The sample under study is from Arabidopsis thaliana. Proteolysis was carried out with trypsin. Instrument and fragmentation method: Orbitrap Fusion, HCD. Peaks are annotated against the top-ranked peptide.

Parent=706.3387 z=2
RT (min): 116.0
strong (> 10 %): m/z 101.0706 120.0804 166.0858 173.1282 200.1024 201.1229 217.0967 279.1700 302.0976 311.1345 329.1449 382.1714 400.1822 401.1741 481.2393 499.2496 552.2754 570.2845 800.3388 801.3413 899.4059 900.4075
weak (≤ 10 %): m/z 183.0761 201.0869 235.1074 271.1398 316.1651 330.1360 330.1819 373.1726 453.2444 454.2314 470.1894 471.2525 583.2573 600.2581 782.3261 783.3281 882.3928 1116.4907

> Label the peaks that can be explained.
- 101.0706: Q immonium
- 120.0804: F immonium
- 166.0858: y(1)
- 173.1282: int(SL-CO)
- 183.0761: b(2)-H2O
- 200.1024: int(AQ)
- 201.0869: b(2)
- 201.1229: int(SL)
- 217.0967: int(FS-H2O)
- 235.1074: int(FS)
- 271.1398: int(AQA)
- 279.1700: y(2)
- 302.0976: int(ADD)
- 311.1345: b(3)-H2O
- 329.1449: b(3)
- 382.1714: b(4)-H2O
- 400.1822: b(4)
- 471.2525: a(5)
- 481.2393: b(5)-H2O
- 499.2496: b(5)
- 552.2754: b(6)-H2O
- 570.2845: b(6)
- 782.3261: b(8)-H2O
- 800.3388: b(8)
- 899.4059: b(9)
- 1116.4907: b(11)-NH3

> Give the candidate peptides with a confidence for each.
EAQAVADDVFSLF (confident)

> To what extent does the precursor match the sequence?
m/z (calc) = 706.3406; error = -2.7 ppm.

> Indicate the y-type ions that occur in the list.
y1 and y2.

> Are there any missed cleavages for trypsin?
Missed sites: 0.

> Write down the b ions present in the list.
b2, b3, b4, b5, b6, b8 and b9.